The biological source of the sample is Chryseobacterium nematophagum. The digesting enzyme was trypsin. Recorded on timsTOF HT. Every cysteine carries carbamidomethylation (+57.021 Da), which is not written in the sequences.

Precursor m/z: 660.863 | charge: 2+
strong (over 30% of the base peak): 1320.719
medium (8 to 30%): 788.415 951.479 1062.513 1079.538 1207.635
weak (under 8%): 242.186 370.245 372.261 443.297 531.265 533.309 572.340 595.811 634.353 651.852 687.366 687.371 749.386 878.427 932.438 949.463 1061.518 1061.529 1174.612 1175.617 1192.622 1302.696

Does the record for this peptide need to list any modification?
No reportable modification.

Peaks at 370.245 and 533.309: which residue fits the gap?
The distance between the peaks is 163.064, which fits the residue mass of tyrosine (Y), 163.063.

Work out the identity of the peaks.
372.26 (y3), 443.30 (y4), 572.34 (y5), 687.37 (y6), 788.42 (y7), 951.48 (y8), 1079.54 (y9), 1207.64 (y10), 242.19 (b2), 370.25 (b3), 533.31 (b4), 634.35 (b5), 749.39 (b6), 878.43 (b7), 949.46 (b8), 1174.61 (b10), 1061.53 (y9-H2O), 1062.51 (y9-NH3), 531.27 (y9-H2O++), 595.81 (y10-NH3++), 932.44 (b8-NH3), 651.85 (prec-H2O++), 1320.72 (prec), 1175.62 (b10 13C)

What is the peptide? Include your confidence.
LKQYTDEAPKK 0.99

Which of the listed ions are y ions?
y3, y4, y5, y6, y7, y8, y9 and y10.

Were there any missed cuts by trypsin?
After K2 and K10; 2 in total.